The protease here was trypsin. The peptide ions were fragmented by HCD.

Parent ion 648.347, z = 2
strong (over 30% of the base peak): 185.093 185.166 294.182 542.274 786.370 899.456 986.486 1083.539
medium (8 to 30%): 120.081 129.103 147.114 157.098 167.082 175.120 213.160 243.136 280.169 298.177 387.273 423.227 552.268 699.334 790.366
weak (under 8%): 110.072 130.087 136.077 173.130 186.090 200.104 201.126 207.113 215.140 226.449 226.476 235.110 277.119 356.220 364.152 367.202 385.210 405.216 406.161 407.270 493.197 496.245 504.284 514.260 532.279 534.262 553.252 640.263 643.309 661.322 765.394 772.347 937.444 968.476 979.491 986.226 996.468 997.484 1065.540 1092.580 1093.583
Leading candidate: VIPSLSFEEFK, secure
Modifications: none
Formula: C62H94N12O18
Theoretical neutral mass: 1294.6809 Da
Bond coverage: 9 of 10
Precursor neutral mass: 1294.679 Da
Residues whose order the peaks leave open: V1-I2
Peak assignments:
  185.166 a_2
  986.486 y_8
  1083.539 y_9
  185.093 int(PS)
  899.456 y_7
  786.370 y_6
  542.274 y_9^2
  294.182 y_2
  157.098 int(PS-28)
  213.160 b_2
  167.082 int(PS-18)
  147.114 y_1
  129.103 y_1-18
  120.081 Imm-F
  699.334 y_5
  552.268 y_4
  298.177 int(IPS)
  423.227 y_3
  385.210 int(PSLS)
  493.197 int(SFEE)
  405.216 y_3-18
  364.152 int(SFE)
  130.087 y_1-17
  406.161 int(FEE)
  661.322 int(PSLSFE)
  173.130 int(SL-28)
  532.279 int(PSLSF)
  201.126 int(SL)
  968.476 y_8-18
  534.262 y_4-18
  235.110 int(SF)
  277.119 int(FE)
  207.113 int(SF-28)